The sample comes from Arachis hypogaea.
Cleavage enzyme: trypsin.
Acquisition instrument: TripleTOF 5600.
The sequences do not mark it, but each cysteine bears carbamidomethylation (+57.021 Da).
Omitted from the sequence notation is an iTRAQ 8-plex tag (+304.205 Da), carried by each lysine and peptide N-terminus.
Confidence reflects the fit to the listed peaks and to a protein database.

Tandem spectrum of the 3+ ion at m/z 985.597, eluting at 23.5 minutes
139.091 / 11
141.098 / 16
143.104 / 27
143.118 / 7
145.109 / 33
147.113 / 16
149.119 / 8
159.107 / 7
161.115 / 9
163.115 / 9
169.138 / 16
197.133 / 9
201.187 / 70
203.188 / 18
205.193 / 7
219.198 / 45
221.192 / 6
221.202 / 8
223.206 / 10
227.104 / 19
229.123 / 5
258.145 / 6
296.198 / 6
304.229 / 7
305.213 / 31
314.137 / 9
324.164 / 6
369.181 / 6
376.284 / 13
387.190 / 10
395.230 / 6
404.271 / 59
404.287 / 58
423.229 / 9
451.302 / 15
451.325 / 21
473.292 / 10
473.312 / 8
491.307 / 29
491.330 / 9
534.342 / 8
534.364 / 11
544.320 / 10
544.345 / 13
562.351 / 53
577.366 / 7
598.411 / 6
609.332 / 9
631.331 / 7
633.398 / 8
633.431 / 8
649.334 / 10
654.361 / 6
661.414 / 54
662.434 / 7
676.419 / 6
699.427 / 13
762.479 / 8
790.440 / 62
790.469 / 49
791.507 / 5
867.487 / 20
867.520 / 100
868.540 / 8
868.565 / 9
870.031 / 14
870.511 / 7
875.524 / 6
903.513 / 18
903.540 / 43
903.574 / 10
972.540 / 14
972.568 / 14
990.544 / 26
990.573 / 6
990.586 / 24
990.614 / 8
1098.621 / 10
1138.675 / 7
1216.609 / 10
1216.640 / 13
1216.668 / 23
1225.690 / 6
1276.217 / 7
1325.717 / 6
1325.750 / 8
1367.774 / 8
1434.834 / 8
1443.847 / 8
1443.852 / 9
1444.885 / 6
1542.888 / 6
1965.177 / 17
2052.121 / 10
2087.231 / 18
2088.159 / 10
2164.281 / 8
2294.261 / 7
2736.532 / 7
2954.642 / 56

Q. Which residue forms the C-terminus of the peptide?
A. K (lysine).

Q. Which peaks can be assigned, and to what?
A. 451.325 y(1), 699.427 y(3), 867.520 y(5), 1443.852 y(8), 870.031 y(11)^2, 1965.177 y(13), 1276.217 y(19)^2, 404.287 b(1), 491.307 b(2), 562.351 b(3), 661.414 b(4), 790.469 b(5), 903.540 b(6), 990.573 b(7), 1216.668 b(9), 1138.675 y(16)-H2O^2, 544.345 b(3)-H2O, 972.568 b(7)-H2O, 376.284 a(1), 534.364 a(3), 258.145 int. SAV, 296.198 int. PVV, 305.213 intact tag

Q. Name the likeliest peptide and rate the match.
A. VSAVEISPEPVVSGKPATFK - near certain, 99%